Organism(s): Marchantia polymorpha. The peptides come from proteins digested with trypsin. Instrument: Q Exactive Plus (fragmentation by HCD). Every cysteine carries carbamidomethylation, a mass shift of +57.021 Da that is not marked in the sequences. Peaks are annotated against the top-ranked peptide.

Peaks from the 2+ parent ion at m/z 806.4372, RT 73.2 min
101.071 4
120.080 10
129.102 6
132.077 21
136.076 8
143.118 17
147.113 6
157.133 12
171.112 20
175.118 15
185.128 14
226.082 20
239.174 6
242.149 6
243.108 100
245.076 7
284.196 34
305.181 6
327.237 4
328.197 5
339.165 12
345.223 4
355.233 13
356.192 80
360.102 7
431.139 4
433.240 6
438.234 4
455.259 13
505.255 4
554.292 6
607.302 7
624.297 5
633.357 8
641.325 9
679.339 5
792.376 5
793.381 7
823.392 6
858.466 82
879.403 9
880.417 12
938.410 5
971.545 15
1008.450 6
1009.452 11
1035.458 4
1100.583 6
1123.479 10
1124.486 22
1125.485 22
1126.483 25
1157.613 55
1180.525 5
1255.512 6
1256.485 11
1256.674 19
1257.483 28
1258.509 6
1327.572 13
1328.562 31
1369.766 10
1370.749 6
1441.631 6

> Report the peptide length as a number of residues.
It has 15 residues.

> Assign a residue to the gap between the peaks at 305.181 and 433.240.
The match is glutamine (Q): gap 128.059, residue mass 128.059.

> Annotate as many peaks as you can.
y1 at 147.113 | y3 at 305.181 | y4 at 433.240 | y6 at 633.357 | y8 at 858.466 | y9 at 971.545 | y10 at 1100.583 | y11 at 1157.613 | y12 at 1256.674 | y13 at 1369.766 | b2 at 243.108 | b3 at 356.192 | b4 at 455.259 | b6 at 641.325 | y1-H2O at 129.102 | b2-NH3 at 226.082 | b3-NH3 at 339.165 | b4-NH3 at 438.234 | b6-NH3 at 624.297 | a3 at 328.197 | internal QL at 242.149 | internal PQSLQ at 554.292 | imm. Q at 101.071

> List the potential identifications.
NQLVGEIPQSLQSAK 99%

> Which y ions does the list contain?
y1, y3, y4, y6, y8, y9, y10, y11, y12 and y13.

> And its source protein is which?
non-specific serine/threonine protein kinase (MARPO_0077s0067, A0A2R6WLP2), residues 312 to 326.

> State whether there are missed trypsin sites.
Count: 0.

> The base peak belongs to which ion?
m/z 243.108: b2, the first 2 residues (NQ), charge 1+.